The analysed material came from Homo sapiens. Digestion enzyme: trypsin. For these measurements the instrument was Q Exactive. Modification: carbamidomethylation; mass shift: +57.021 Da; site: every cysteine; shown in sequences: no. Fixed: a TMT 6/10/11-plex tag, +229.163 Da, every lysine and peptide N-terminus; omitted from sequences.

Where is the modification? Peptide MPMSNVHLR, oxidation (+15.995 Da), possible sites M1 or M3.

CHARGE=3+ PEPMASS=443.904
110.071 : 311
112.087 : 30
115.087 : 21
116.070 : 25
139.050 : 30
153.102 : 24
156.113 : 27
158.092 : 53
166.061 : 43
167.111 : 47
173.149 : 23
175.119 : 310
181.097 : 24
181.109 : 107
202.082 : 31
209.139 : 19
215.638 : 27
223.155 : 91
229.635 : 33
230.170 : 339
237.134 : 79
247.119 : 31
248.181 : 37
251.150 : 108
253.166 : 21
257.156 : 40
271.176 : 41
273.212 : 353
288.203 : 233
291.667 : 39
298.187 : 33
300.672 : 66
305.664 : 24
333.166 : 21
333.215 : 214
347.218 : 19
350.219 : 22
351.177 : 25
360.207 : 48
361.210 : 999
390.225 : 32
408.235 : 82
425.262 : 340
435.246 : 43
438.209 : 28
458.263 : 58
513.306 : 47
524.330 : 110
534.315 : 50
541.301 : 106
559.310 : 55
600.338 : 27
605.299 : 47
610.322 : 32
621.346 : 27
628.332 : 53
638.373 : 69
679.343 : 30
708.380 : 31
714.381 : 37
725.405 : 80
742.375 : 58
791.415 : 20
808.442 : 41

The modification resides on M3; written in full, MPM[Oxidation]SNVHLR. For b1+ at 361.210 and b2+ at 458.263, M3 gives a match and placement on M1 gives none.

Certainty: 0.99
Peak labels: {"110.071": "Imm-H", "112.087": "Imm-R-NH3", "158.092": "y1-NH3+", "175.119": "y1+", "202.082": "int. SN", "209.139": "int. VH-CO", "223.155": "int. HL-CO", "230.170": "cleaved tag", "237.134": "int. VH", "251.150": "int. HL", "271.176": "y2-NH3+", "288.203": "y2+", "333.215": "a1+", "350.219": "int. VHL", "351.177": "int. NVH", "361.210": "b1+", "408.235": "y3-NH3+", "425.262": "y3+", "438.209": "int. SNVH", "458.263": "b2+", "524.330": "y4+", "541.301": "b3-CH4SO+", "605.299": "b3+", "621.346": "y5-NH3+", "628.332": "b4-CH4SO+", "638.373": "y5+", "708.380": "y6-NH3+", "725.405": "y6+", "742.375": "b5-CH4SO+", "808.442": "y7-CH4SO+"}